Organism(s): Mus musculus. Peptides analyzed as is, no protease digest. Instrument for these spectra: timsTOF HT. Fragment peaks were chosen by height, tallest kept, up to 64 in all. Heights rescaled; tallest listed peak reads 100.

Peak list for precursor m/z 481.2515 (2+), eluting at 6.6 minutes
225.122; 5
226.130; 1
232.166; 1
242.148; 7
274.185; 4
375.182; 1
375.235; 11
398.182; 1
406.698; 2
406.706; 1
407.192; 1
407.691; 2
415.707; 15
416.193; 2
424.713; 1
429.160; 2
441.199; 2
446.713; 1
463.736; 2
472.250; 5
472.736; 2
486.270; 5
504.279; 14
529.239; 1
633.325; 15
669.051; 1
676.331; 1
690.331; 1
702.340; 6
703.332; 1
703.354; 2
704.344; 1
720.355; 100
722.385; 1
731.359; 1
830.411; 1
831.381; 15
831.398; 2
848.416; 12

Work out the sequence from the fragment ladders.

Precursor at m/z 481.2515 and 2+, hence neutral mass 960.488 Da.

y series, read from the C-terminus, beginning at water plus a proton (19.018):
y2 274.185: +255.167 = perhaps R + V (order unknown)
y3 375.235: +101.050 = T
y4 504.279: +129.044 = E
y5 633.325: +129.046 = E
y6 720.355: +87.030 = S
y7 848.416: +128.061 = Q
Difference between MH+ and the last y ion: 113.08 = L/I

So far the sequence reads LQSEET{255.167}, with masses in place of the unread parts. L is written for L/I.

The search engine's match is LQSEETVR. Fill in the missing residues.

Gap 255.167 -> VR (255.170)
The peptide's calculated mass is 960.488 Da.

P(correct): 99%
Ions assigned: b2-NH3 at 225.122; b2 at 242.148; y2 at 274.185; y3 at 375.235; y7-H2O++ at 415.707; y7-NH3++ at 416.193; y7++ at 424.713; b4-NH3 at 441.199; precursor-H2O++ at 472.250; precursor-NH3++ at 472.736; y4-H2O at 486.270; y4 at 504.279; y5 at 633.325; y6-H2O at 702.340; y6-NH3 at 703.332; y6 at 720.355; y7-H2O at 830.411; y7-NH3 at 831.381; y7 at 848.416